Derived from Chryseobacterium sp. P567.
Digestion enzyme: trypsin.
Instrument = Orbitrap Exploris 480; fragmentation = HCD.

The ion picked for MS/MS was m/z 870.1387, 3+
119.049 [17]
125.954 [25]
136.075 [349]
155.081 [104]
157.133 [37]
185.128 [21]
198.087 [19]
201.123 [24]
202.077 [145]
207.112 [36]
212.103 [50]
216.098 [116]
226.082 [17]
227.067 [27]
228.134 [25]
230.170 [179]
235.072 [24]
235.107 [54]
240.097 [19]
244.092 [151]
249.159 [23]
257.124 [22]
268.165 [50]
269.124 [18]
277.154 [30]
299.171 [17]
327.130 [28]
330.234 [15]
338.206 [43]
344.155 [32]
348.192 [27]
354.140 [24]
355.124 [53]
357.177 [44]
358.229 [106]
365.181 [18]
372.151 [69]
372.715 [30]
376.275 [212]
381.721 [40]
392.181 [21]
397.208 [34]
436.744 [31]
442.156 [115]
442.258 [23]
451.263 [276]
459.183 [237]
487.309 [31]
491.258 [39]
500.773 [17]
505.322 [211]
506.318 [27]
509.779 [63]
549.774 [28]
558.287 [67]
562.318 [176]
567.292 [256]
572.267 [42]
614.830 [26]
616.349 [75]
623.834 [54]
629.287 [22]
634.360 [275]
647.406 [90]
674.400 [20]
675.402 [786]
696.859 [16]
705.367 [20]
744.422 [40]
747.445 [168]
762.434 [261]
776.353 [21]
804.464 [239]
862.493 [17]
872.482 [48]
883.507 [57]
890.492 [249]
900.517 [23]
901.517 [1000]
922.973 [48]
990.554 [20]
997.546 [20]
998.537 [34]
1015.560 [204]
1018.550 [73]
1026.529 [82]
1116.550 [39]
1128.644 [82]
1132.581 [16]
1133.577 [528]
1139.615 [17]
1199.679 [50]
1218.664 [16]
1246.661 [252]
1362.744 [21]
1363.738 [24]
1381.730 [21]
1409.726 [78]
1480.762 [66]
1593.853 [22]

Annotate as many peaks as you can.
y1 at 376.275 | y2 at 505.322 | y3 at 634.360 | y4 at 747.445 | y5 at 804.464 | y6 at 901.517 | y6^2 at 451.263 | y7 at 1015.560 | y8 at 1128.644 | y9 at 1199.679 | y10 at 1362.744 | b1 at 358.229 | b3 at 562.318 | b4 at 675.402 | b5 at 762.434 | b6 at 890.492 | b7 at 1018.550 | b8 at 1133.577 | b9 at 1246.661 | b10 at 1409.726 | b11 at 1480.762 | b12 at 1593.853 | y2-18 at 487.309 | y3-18 at 616.349 | y6-18 at 883.507 | y6-18^2 at 442.258 | y7-18 at 997.546 | y7-17 at 998.537 | b5-18 at 744.422 | b6-18 at 872.482 | b8-17 at 1116.550 | a1 at 330.234 | a4 at 647.406 | a6 at 862.493 | a7 at 990.554 | a9 at 1218.664 | a10 at 1381.730 | internal PG at 155.081 | internal AL-28 at 157.133 | internal AL at 185.128 | internal SQ-18 at 198.087 | internal IS at 201.123 | internal YA-28 at 207.112 | internal NP at 212.103 | internal SQ at 216.098 | internal LN at 228.134 | internal YA at 235.107 | internal QD at 244.092 | internal LY-28 at 249.159 | internal QQ at 257.124 | internal PGL at 268.165 | internal NPG at 269.124 | internal LY at 277.154 | internal ALN at 299.171 | internal SQQ at 344.155 | internal LYA at 348.192 | internal QDL at 357.177 | internal QQD at 372.151 | internal DLY at 392.181 | internal PGLE at 397.208 | internal SQQD at 459.183 | imm(Y) at 136.075 | whole tag at 230.170 | y10+i at 1363.738

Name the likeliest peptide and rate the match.
[+229.1629]-QFGISQQDLYALNPGLEEK[+229.1629]
Confidence: confident, 99%
Other possibilities: none close

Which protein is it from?
LysM peptidoglycan-binding domain-containing protein (EU348_17210, A0A411DU55, Chryseobacterium indologenes), residues 187 to 205.

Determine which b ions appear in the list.
b1, b3, b4, b5, b6, b7, b8, b9, b10, b11 and b12.

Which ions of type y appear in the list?
y1, y2, y3, y4, y5, y6, y7, y8, y9 and y10.